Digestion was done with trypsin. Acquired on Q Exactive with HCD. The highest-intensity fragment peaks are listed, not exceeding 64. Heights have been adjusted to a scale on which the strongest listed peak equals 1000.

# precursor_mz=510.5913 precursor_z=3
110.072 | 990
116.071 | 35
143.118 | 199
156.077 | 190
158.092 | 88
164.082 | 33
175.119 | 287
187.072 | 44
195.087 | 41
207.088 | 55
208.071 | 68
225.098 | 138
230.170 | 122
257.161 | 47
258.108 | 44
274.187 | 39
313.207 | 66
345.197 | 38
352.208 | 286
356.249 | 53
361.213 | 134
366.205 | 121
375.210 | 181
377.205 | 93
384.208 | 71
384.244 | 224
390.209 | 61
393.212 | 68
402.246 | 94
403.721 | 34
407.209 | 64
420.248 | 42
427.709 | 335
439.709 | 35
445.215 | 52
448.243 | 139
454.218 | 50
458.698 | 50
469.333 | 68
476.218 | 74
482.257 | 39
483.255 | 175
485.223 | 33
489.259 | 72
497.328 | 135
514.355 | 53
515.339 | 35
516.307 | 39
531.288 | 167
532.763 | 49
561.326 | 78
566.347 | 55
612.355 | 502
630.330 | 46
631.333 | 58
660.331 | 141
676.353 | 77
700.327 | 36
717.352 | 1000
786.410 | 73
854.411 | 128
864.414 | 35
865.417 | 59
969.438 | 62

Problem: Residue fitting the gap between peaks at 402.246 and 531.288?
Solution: That is a gap of 129.042, so it matches glutamate (E) (residue mass 129.043).

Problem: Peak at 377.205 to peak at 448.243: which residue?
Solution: Gap 71.038: alanine (A), residue mass 71.037.

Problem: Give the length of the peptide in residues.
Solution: Residue count: 11.

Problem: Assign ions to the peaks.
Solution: 175.119 y1 +R, 274.187 y2 +V, 402.246 y3 +Q, 531.288 y4 +E, 660.331 y5 +E, 717.352 y6 +G, 854.411 y7 +H, 427.709 y7++, 969.438 y8 +N(deam), 485.223 y8++, 377.205 b1 +(tmt)-M(ox), 448.243 b2 +A, 561.326 b3 +L, 676.353 b4 +N(deam), 407.209 b5++ +H, 158.092 y1-NH3, 257.161 y2-NH3, 700.327 y6-NH3, 476.218 y8-H2O++, 532.763 y9-H2O++, 384.244 b2-CH4SO, 497.328 b3-CH4SO, 612.355 b4-CH4SO, 420.248 a2, 489.259 p-CH4SO+++, 187.072 internal GE, 195.087 internal HG, 258.108 internal EQ, 110.072 Imm-H, 230.170 cleaved tag

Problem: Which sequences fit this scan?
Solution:
- (tmt)-M(ox)ALN(deam)HGEEQVR (99%)

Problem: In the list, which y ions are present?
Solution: y1, y2, y3, y4, y5, y6, y7 and y8.